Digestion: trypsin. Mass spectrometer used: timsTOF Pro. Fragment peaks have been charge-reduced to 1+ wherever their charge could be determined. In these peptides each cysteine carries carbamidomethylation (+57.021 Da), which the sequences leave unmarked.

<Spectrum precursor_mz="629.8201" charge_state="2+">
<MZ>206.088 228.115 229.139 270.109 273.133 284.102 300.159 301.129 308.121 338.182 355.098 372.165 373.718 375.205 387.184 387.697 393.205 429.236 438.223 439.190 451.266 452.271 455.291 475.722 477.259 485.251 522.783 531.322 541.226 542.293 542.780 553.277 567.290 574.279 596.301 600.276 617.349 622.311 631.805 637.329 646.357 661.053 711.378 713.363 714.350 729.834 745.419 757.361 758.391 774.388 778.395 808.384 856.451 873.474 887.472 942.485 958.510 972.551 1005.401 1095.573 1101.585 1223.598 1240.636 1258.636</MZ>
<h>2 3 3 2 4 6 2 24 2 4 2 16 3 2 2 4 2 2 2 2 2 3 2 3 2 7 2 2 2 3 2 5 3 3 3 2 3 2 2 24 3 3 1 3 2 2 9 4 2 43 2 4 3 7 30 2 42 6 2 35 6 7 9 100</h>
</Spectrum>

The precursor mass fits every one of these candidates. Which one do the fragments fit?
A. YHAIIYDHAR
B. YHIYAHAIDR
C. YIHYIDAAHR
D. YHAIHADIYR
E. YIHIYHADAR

D, namely YHAIHADIYR.

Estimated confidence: almost certain
Matched peaks: a2 (273.133); b2 (301.129); y2 (338.182); b3 (372.165); y6^2 (387.697); y3 (451.266); b4 (485.251); b5 (622.311); y5 (637.329); y6-NH3 (757.361); y6 (774.388); y7 (887.472); y8 (958.510); y9 (1095.573); parent (1258.636)